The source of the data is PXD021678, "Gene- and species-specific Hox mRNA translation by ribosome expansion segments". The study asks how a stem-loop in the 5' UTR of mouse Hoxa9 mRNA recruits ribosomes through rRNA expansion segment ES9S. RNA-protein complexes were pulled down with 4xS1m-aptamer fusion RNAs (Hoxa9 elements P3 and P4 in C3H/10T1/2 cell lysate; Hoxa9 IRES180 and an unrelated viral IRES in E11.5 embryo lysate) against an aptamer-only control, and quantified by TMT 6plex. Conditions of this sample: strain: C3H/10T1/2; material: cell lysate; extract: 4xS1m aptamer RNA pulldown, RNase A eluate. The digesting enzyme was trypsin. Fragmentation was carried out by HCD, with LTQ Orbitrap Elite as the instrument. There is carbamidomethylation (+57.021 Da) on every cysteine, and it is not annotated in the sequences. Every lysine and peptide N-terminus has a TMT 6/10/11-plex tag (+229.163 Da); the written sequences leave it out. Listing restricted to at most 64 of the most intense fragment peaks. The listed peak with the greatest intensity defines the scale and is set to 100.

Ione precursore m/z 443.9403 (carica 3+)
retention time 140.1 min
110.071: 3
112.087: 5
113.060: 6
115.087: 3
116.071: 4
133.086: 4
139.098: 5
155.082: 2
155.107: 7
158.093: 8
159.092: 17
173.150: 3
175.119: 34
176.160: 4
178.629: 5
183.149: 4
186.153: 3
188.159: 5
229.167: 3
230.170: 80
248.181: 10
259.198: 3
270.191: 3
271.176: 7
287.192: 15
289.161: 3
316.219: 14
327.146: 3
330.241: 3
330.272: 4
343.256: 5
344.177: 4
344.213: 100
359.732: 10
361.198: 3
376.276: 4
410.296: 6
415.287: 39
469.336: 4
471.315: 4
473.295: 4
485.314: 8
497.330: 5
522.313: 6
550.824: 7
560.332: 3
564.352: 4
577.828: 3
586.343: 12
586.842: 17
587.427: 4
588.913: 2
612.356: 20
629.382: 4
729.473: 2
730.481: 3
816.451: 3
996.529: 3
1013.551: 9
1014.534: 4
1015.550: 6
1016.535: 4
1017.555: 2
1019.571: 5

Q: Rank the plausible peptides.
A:
1. GPLDKWR	near certain, 98%

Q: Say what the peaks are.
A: y1 at 175.119, y2 at 361.198, y3++ at 359.732, y6++ at 522.313, b1 at 287.192, b3 at 497.330, b4 at 612.356, b5++ at 485.314, y1-NH3 at 158.093, y4-NH3 at 816.451, a1 at 259.198, a3 at 469.336, imm(R-NH3) at 112.087, imm(W) at 159.092, intact tag at 230.170

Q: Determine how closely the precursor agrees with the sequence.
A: m/z calculated: 443.9396. Resulting error: +1.5 ppm.

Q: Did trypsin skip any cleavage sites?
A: After K5; 1 in total.